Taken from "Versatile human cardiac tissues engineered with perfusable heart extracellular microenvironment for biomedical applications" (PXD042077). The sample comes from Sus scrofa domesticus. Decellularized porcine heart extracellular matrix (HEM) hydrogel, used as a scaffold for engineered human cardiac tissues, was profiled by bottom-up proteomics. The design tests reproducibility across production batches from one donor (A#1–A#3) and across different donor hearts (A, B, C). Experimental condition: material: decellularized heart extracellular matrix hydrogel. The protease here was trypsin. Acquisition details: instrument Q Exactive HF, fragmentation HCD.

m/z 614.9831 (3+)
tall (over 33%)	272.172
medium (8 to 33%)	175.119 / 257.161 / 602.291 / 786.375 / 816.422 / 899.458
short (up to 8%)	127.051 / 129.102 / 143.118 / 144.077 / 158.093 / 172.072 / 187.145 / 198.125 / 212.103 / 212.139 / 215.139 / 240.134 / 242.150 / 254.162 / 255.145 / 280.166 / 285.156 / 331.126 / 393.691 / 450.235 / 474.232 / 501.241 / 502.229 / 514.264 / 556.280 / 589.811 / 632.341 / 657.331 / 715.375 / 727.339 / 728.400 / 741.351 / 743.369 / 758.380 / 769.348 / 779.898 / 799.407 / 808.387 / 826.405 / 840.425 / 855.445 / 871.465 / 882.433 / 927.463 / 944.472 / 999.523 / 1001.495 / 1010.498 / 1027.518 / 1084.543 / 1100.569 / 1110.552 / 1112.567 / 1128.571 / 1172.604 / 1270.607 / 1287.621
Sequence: (+57.02)-NIDRTELQTITNDPR [90%]
Modified residues: carbamidomethylation on the N-terminus; Mass error: +2.3 ppm; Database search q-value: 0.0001; Order not shown by the fragments: D3-R4, N12-D13
Peak assignments: 272.172 y2, 257.161 a2, 786.375 b6, 602.291 y5, 899.458 b7, 175.119 y1, 816.422 y7, 769.348 b6-NH3, 715.375 y6, 1027.518 b8, 255.145 y2-NH3, 1110.552 b9-H2O, 187.145 int TI-CO, 285.156 b2, 882.433 b7-NH3, 144.077 a1, 1128.571 b9, 944.472 y8, 758.380 a6, 826.405 b14-NH3 2+, 871.465 a7, 331.126 int TND, 172.072 b1, 556.280 b4, 502.229 int DRTE, 999.523 a8, 215.139 int TI, 254.162 y2-H2O, 393.691 b6 2+, 501.241 y4, 1100.569 a9, 779.898 y13 2+, 158.093 y1-NH3, 1010.498 b8-NH3, 450.235 b7 2+, 242.150 int LQ, 927.463 y8-NH3, 657.331 b5, 514.264 b8 2+